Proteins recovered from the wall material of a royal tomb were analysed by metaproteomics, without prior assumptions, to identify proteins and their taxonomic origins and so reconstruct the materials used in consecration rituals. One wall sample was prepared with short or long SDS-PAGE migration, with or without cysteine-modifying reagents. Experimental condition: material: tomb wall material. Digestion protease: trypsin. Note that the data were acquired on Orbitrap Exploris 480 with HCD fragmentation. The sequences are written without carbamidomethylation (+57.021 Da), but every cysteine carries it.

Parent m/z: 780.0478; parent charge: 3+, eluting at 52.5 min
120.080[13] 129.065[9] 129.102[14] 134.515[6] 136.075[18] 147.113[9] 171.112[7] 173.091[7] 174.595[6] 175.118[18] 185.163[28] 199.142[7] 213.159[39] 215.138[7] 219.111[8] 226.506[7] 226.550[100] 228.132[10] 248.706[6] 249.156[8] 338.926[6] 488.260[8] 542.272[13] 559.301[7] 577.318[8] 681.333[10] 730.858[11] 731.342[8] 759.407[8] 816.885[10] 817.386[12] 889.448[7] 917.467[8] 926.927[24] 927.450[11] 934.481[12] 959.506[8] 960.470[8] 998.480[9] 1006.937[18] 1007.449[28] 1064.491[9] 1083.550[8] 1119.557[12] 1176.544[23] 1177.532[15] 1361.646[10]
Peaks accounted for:
* 175.118 = y_1
* 488.260 = y_5
* 559.301 = y_6
* 759.407 = y_8
* 959.506 = y_10
* 1176.544 = y_12
* 1361.646 = y_14
* 681.333 = y_14^2
* 730.858 = y_15^2
* 816.885 = y_17^2
* 926.927 = y_19^2
* 1006.937 = y_20^2
* 213.159 = b_2
* 542.272 = y_6-NH3
* 185.163 = a_2
* 136.075 = immonium Y
* 817.386 = y_17^2 isotope
Sequence: VLICGYGDVGKGCAESLAGQGAR
P(correct): 0.99
Monoisotopic mass: 2337.1206 Da | Precursor error: +0.4 ppm | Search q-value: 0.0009 | Stretches of unproven order: V1-L2, G5-Y6, G7-D8, G10-K11, G12-C13, A14-E15, S16-L17, G19-A22